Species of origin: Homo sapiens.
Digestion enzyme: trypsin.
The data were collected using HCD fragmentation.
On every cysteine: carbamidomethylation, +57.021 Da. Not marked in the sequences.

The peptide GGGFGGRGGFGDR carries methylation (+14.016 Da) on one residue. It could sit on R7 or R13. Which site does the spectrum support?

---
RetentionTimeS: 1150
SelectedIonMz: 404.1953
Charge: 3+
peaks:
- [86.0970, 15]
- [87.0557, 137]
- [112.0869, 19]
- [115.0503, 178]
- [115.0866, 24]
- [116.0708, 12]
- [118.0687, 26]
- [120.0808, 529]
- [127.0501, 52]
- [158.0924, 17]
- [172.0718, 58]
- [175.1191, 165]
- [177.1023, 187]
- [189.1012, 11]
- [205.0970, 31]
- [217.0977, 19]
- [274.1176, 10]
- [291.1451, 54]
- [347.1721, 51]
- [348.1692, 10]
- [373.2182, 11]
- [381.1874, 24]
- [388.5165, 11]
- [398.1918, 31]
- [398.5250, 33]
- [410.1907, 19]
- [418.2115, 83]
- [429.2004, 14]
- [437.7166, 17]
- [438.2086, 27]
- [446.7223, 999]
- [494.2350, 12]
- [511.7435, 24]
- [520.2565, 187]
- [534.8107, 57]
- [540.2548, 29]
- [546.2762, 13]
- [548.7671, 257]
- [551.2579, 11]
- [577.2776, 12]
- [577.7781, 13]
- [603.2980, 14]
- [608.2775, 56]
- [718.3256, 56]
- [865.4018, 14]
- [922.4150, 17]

The modification is located at R7, i.e. GGGFGGR[Methyl]GGFGDR. Modification at R7 explains y1+ at 175.1191, b7+ at 603.2980 and y6+ at 608.2775; modification at R13 does not.

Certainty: near certain, 99%
Peak identities: a2+ = 87.0557; imm. R-NH3 = 112.0869; b2+ = 115.0503; imm. F = 120.0808; y1-NH3+ = 158.0924; b3+ = 172.0718; y1+ = 175.1191; int GF-CO = 177.1023; int GF = 205.0970; y10+++ = 347.1721; y7-NH3++ = 381.1874; p-H2O+++ = 398.1918; p-H2O+++ M+1 = 398.5250; y8++ = 418.2115; y9-H2O++ = 437.7166; y9-NH3++ = 438.2086; y9++ = 446.7223; y4+ = 494.2350; y10-NH3++ = 511.7435; y10++ = 520.2565; y11-NH3++ = 540.2548; y11++ = 548.7671; y5+ = 551.2579; y12++ = 577.2776; y12++ M+1 = 577.7781; b7+ = 603.2980; y6+ = 608.2775